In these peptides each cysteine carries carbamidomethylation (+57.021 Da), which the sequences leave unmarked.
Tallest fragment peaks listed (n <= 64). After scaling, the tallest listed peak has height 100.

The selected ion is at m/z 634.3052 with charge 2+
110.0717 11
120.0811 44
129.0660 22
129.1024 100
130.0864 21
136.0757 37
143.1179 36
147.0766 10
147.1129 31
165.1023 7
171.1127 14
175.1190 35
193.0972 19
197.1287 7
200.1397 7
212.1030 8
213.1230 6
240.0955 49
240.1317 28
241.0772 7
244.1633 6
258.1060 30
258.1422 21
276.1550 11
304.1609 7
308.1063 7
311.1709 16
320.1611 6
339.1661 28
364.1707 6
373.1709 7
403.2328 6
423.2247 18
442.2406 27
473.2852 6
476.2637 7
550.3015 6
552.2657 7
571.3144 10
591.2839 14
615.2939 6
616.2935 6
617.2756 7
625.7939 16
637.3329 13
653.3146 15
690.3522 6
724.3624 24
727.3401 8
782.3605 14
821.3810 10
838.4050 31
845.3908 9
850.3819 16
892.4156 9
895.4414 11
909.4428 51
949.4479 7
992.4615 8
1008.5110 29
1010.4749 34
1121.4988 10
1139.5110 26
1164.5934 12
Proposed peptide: KEDLETEFEK
Estimated probability: 99%
Modified residues: none
Calculated monoisotopic mass: 1266.5980 Da
Mass error: -1.7 ppm
Intensity explained: 39%
Cleavages seen: 9 of 9
Protein's organism: Tenebrio molitor
Measured neutral mass: 1266.596 Da
Residues the ladder does not order: none
Matched peaks: Imm-F 120.0811, y1-H2O 129.1024, y1-NH3 130.0864, y1 147.1129, b2-H2O 240.1317, b2 258.1422, y2 276.1550, b3 373.1709, y3 423.2247, y4 552.2657, b5 615.2939, precursor-NH3++ 625.7939, y5 653.3146, y6 782.3605, b7 845.3908, y7 895.4414, b8 992.4615, y8 1010.4749, b9 1121.4988, y9 1139.5110

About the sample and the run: Sampled organism(s): Tenebrio molitor. Gonad proteins digested to peptides; EASY-nLC 1200 with C18 trap and 15 cm analytical column, 120-min gradient, Q Exactive HF, data-dependent acquisition. Sample details: material: ovary; time: 1 days post-eclosion. enzyme=trypsin. Fragmentation was carried out by HCD, with Q Exactive HF as the instrument.